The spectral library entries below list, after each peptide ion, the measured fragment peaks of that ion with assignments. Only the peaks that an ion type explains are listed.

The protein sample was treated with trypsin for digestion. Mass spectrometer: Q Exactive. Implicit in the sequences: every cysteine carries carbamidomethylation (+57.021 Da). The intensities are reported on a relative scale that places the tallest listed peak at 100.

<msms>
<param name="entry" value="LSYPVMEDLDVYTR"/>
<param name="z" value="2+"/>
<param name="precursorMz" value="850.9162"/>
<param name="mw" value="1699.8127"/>
<Mz>136.076 169.134 173.128 175.119 197.129 201.123 261.123 328.169 346.176 439.230 538.298 653.325 766.410 881.436 1010.478 1141.519 1240.587 1337.639 1338.647</Mz>
<intensity>100 45 6 13 28 6 7 5 5 6 28 5 15 13 13 28 10 15 17</intensity>
<annotation>"immonium Y" "int PV-CO" "a2" "y1" "int PV" "b2" "int YP" "int PVM" "b3-H2O" "y3" "y4" "y5" "y6" "y7" "y8" "y9" "y10" "y11" "y11 13C"</annotation>
</msms>
Estimated probability: 99%